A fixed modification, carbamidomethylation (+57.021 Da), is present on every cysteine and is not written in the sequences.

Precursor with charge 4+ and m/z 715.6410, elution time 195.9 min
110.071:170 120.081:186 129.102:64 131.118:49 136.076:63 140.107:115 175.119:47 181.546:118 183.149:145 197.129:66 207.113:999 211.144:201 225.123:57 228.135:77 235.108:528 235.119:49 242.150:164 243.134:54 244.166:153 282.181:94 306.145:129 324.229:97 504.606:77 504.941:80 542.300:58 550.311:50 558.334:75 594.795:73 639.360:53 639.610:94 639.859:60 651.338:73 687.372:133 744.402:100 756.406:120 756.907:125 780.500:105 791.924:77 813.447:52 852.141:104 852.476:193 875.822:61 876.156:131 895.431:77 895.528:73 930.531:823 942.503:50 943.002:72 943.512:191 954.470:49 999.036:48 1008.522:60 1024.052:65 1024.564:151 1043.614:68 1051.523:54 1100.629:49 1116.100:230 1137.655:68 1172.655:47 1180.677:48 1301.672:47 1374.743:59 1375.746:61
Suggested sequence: SFAPILPHLAEEVFQHIPYIK(prop)EPK (prob. 0.35)
Neutral mass: 2858.535 Da
Fragment matches: a2 207.113; y7 930.531; b2 235.108; y18 2+ 1116.100; int PI 211.144; y21 3+ iso1 852.476; immonium F 120.081; immonium H 110.071; y2 244.166; int PI-CO 183.149; int PYIK(prop)E 687.372; y22 3+ iso1 876.156; b3 306.145; y21 3+ 852.141; y18 3+ 744.402; int PIL 324.229; int API 282.181; y21 4+ iso1 639.610; int PYIK(prop) 558.334; y15 2+ iso1 943.002; y8 1043.614; y1-H2O 129.102; immonium Y 136.076; y22 3+ 875.822; y21 4+ iso2 639.859; y21 4+ 639.360; y15 2+ 942.503; int PH 235.119; y9 1180.677; y16 2+ 999.036

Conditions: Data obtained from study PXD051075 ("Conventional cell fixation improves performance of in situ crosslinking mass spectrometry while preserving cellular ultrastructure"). Species listed for the study: Escherichia coli and Homo sapiens. The protease here was trypsin. MS2 spectra: HCD, acquired on Orbitrap Eclipse.